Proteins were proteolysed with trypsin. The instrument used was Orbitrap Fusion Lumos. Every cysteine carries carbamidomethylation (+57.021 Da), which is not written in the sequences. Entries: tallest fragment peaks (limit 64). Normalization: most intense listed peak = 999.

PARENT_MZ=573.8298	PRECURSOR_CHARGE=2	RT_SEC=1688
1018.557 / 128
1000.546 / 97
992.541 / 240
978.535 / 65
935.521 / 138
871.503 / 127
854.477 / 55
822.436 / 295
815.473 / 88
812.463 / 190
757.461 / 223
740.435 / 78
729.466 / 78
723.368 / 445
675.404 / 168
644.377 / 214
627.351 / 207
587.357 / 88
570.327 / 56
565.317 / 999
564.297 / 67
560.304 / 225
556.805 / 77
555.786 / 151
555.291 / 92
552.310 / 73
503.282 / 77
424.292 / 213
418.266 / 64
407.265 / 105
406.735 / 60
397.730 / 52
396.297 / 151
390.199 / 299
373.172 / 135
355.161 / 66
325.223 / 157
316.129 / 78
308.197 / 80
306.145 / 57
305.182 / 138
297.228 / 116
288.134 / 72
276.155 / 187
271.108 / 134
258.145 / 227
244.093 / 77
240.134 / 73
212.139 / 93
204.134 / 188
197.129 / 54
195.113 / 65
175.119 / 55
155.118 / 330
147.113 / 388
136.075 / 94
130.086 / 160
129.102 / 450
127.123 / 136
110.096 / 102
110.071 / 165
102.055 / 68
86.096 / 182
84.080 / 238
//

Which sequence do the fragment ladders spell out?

The neutral mass calculated from the precursor m/z 573.8298 and charge 2+ is 1145.645 Da.

Reading from the C-terminal end, the y series starts at water plus a proton (19.018):
y1 147.113: +128.095 = K
y2 276.155: +129.042 = E
y3 390.199: +114.044 = N
y4 503.282: +113.083 = L/I
y5 560.304: +57.022 = G
y6 723.368: +163.064 = Y
y7 822.436: +99.068 = V
y8 935.521: +113.085 = L/I
y9 992.541: +57.020 = G
MH+ - last y ion: 154.11 = K with the terminal +26.02

Reading the b ions from the N-terminus, with a proton (1.007) as the start:
b1 155.118: +154.111 = K with the terminal +26.02
b2 212.139: +57.021 = G
b3 325.223: +113.084 = L/I
b4 424.292: +99.069 = V
b5 587.357: +163.065 = Y
b6 644.377: +57.020 = G
b7 757.461: +113.084 = L/I
b8 871.503: +114.042 = N
b9 1000.546: +129.043 = E
Spacing between the final b ion and MH+ minus water: 128.10 = K

With a calculated mass of 1145.644 Da, (+26)-KGIVYGINEK is the matched peptide. The ladders do not distinguish L from I.

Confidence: 0.90
Ions assigned:
immonium K-17 84.080
immonium L/I 86.096
immonium E 102.055
a1 127.123
y1-18 129.102
y1-17 130.086
immonium Y 136.075
y1 147.113
b1 155.118
b2-17 195.113
b2 212.139
int. NE 244.093
y2-18 258.145
y2 276.155
a3 297.228
b3-17 308.197
b3 325.223
y3-17 373.172
y3 390.199
a4 396.297
b4-17 407.265
b4 424.292
y4 503.282
y5 560.304
precursor-17^2 565.317
b5-17 570.327
b5 587.357
b6-17 627.351
b6 644.377
y6 723.368
a7 729.466
b7-17 740.435
b7 757.461
y7 822.436
b8-17 854.477
b8 871.503
y8 935.521
y9 992.541
b9 1000.546